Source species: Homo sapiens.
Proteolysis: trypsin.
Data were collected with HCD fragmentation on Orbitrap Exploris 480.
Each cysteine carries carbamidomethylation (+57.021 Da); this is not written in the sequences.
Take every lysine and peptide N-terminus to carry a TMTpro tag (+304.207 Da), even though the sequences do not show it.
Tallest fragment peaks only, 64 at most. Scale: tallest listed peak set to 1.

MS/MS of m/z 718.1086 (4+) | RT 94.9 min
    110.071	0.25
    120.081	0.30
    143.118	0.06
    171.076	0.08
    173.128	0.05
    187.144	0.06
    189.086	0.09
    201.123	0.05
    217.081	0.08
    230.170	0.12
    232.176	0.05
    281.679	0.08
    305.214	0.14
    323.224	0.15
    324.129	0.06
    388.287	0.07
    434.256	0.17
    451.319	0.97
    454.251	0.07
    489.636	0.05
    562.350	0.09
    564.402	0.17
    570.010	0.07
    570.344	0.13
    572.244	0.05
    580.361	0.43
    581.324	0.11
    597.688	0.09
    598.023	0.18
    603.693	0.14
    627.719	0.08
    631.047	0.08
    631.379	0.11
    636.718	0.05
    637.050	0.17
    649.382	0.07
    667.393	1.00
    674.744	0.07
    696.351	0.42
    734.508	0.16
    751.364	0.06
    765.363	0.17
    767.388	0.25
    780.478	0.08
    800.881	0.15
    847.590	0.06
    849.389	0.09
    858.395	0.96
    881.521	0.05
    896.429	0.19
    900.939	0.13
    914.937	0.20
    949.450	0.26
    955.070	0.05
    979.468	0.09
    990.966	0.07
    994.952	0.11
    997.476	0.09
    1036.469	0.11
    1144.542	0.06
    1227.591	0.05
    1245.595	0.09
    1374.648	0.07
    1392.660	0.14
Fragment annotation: {"immonium H": 110.071, "immonium F": 120.081, "int. LS-CO": 173.128, "int. SE-CO": 189.086, "int. LS": 201.123, "int. SE": 217.081, "y(2)-H2O²⁺": 281.679, "intact tag": 305.214, "int. HAD": 324.129, "b(1)": 434.256, "y(1)": 451.319, "y(2)-H2O": 562.350, "y(2)": 580.361, "b(2)": 581.324, "y(3)-H2O": 649.382, "y(3)": 667.393, "b(3)": 696.351, "b(10)²⁺": 765.363, "b(4)": 767.388, "y(4)": 780.478, "b(11)²⁺": 800.881, "b(12)-H2O²⁺": 849.389, "b(12)²⁺": 858.395, "y(5)": 881.521, "b(5)": 896.429, "b(13)²⁺": 914.937, "b(6)-H2O": 979.468, "b(14)²⁺": 994.952, "b(6)": 997.476, "b(15)-H2O²⁺": 1036.469, "b(7)": 1144.542, "b(8)-H2O": 1227.591, "b(8)": 1245.595, "b(9)-H2O": 1374.648, "b(9)": 1392.660}
Putative IDs:
#1 EFN(+0.98)AETFTFHADICTLSEK [very strong]
Formula: C116[13C]14H195N25[15N]4O41S; Error: -2.9 ppm; Share of listed intensity explained: 72%; Bonds covered: 18 of 18; Protein's organism: Homo sapiens; Precursor neutral mass: 2868.405 Da